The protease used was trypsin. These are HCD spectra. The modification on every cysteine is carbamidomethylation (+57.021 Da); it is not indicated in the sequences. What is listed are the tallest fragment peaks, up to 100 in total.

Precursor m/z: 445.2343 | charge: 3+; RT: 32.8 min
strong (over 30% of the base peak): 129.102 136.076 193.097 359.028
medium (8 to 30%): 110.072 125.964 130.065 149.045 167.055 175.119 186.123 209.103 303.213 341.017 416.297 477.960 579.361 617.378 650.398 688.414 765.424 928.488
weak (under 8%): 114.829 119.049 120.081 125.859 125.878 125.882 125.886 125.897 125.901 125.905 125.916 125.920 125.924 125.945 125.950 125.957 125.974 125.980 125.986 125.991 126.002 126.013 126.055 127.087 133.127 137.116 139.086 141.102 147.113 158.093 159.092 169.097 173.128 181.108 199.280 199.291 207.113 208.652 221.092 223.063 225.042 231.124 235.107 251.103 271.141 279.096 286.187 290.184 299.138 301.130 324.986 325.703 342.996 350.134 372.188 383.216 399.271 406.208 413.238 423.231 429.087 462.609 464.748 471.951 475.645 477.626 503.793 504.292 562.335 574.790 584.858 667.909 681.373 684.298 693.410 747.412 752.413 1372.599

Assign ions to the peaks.
- 175.119: y1
- 303.213: y2
- 416.297: y3
- 208.652: y3^2+
- 579.361: y4
- 290.184: y4^2+
- 650.398: y5
- 325.703: y5^2+
- 765.424: y6
- 383.216: y6^2+
- 928.488: y7
- 464.748: y7^2+
- 574.790: y9^2+
- 186.123: b2
- 406.208: b4
- 684.298: b6
- 158.093: y1-NH3
- 286.187: y2-NH3
- 399.271: y3-NH3
- 562.335: y4-NH3
- 747.412: y6-H2O
- 169.097: b2-NH3
- 350.134: int YDA
- 136.076: immonium Y

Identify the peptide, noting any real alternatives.
GKGYYDAYLKR, probability 98%

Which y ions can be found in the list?
y1, y2, y3, y4, y5, y6, y7 and y9.